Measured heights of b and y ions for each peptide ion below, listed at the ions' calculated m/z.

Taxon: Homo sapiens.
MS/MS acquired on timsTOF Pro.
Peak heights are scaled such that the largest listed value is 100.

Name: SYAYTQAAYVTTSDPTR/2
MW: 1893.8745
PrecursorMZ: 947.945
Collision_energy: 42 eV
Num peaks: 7
373.219 100 y3
485.203 72 b4
714.309 94 b6
777.374 97 y7
1039.505 48 y9
1110.543 52 y10
1181.580 54 y11

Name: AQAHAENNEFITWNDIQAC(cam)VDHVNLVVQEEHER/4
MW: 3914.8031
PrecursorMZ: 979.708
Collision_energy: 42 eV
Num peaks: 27
441.220 49 y3
479.236 35 b5
483.207 63 b9++
556.741 19 b10++
608.279 62 b6
613.283 84 b11++
663.807 100 b12++
827.364 68 y6
836.365 14 b8
871.382 69 b15++
926.433 52 y7
931.944 48 y15++
965.407 54 b9
967.463 94 y16++
1025.501 40 y8
1031.492 50 y17++
1088.034 48 y18++
1112.476 69 b10
1145.548 60 y19++
1202.569 6 y20++
1225.560 27 b11
1252.628 21 y10
1295.609 15 y21++
1326.607 40 b12
1346.133 50 y22++
1402.675 40 y23++
1488.755 32 y12

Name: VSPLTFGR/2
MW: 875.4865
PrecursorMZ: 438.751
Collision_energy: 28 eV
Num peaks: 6
379.209 75 y3
397.245 85 b4
480.257 63 y4
593.341 40 y5
690.393 100 y6
777.425 43 y7

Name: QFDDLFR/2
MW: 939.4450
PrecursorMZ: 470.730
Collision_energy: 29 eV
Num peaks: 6
322.187 30 y2
391.161 63 b3
435.271 78 y3
550.298 76 y4
665.325 100 y5
812.394 85 y6

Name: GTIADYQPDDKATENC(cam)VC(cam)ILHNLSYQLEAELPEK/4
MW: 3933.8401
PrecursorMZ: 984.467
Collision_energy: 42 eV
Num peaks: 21
343.198 55 b4
373.208 71 y3
486.292 100 y4
528.782 59 y9++
621.288 33 b6
638.296 83 b12++
686.372 38 y6
749.346 59 b7
753.341 92 b14++
767.393 38 y13++
815.415 99 y7
835.923 70 y14++
928.499 7 y8
961.426 41 b9
1029.022 63 y17++
1056.557 31 y9
1078.556 66 y18++
1258.563 47 b22++
1330.638 53 y22++
1419.737 46 y12
1504.182 41 b26++

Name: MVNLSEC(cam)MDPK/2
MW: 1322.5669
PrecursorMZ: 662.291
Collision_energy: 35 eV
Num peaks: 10
345.159 83 b3
359.193 93 y3
490.233 58 y4
545.275 67 b5
650.264 70 y5
779.306 58 y6
866.338 100 y7
979.422 42 y8
1093.465 38 y9
1192.534 36 y10

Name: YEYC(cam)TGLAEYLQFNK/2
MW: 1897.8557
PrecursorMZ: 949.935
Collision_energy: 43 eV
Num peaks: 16
408.224 52 y3
456.177 74 b3
536.283 70 y4
616.207 79 b4
649.367 65 y5
774.276 61 b6
812.430 77 y6
887.360 79 b7
941.473 60 y7
958.398 73 b8
1012.510 15 y8
1087.440 18 b9
1125.594 44 y9
1182.615 100 y10
1283.663 38 y11
1443.694 18 y12

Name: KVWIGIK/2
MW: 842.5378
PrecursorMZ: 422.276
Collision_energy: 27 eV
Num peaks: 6
317.218 46 y3
430.302 61 y4
584.355 70 b5
616.382 100 y5
697.440 34 b6
715.450 46 y6

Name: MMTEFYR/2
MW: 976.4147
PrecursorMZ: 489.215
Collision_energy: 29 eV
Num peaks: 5
338.182 37 y2
485.251 42 y3
614.293 50 y4
715.341 100 y5
846.381 67 y6

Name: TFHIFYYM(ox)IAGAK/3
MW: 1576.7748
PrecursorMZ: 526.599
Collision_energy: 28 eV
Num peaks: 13
275.171 45 y3
346.208 6 y4
386.182 100 b3
459.293 79 y5
499.266 69 b4
606.328 39 y6
646.335 35 b5
769.391 21 y7
809.398 54 b6
932.455 40 y8
972.461 55 b7
1079.523 30 y9
1119.497 17 b8

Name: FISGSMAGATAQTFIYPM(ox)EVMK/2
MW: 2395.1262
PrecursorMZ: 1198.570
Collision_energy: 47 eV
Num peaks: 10
623.286 54 b6
694.323 14 b7
750.352 100 y6
751.344 64 b8
822.381 33 b9
913.416 53 y7
923.429 54 b10
1122.525 13 b12
1173.568 39 y9
1223.573 20 b13

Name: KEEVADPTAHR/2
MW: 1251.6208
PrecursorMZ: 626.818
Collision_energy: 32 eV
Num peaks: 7
581.315 100 y5
672.320 43 b6
767.379 99 y7
866.448 26 y8
941.457 37 b9
995.490 45 y9
1124.533 33 y10

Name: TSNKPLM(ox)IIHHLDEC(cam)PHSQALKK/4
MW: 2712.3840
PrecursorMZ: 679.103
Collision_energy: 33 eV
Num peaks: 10
454.769 79 y8++
587.388 63 y5
599.306 89 y10++
674.420 54 y6
713.361 100 y12++
781.891 76 y13++
788.397 32 b7
850.420 63 y14++
906.962 63 y15++
1151.624 42 b10

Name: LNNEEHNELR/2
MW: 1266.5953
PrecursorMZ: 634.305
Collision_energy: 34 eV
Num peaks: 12
228.134 87 b2
288.203 66 y2
417.246 74 y3
531.289 74 y4
668.347 100 y5
737.321 32 b6
797.390 58 y6
926.433 59 y7
980.407 47 b8
1040.476 52 y8
1093.491 35 b9
1154.518 27 y9